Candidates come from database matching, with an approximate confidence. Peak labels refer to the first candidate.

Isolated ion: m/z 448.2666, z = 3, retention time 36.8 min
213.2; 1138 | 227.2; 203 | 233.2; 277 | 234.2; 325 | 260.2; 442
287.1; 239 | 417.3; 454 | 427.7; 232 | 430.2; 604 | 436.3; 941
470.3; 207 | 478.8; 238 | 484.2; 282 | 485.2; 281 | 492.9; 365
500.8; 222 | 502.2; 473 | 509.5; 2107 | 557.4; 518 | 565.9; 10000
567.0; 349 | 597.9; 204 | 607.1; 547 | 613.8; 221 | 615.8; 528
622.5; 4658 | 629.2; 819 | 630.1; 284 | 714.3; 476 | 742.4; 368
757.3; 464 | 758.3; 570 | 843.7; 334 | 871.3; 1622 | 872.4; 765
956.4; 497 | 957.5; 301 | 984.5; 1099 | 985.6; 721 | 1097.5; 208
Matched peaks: 260.2 [y(2) +IK] | 502.2 [y(4) +QN] | 714.3 [y(6) +PD] | 509.5 [y(8) 2+ +FR] | 565.9 [y(9) 2+ +L] | 622.5 [y(10) 2+ +L] | 213.2 [b(2) +VL] | 629.2 [b(5) +LFR] | 484.2 [y(4)-H2O] | 630.1 [b(5) isotope]
First choice: VLLFRPDQNIK, secure, 99%
Formula: C62H103N17O16; Error: +0.8 ppm; Intensity explained: 60%; Bonds covered: 6 of 10; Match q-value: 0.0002; Protein: Branched-chain-amino-acid transaminase 1 (ilvE, O31461); Order taken from the database: F4-R5, P6-D7, Q8-N9, I10-K11

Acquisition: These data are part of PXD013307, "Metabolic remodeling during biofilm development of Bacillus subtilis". Biological source: Bacillus subtilis subsp. subtilis NCIB 3610 = ATCC 6051 = DSM 10. Sample details: strain: NCIB 3610; material: pellicle biofilm cells; time: 32 h. Digestion protease: trypsin. Ions fragmented via HCD. Fragment m/z values are accurate only to about 0.5.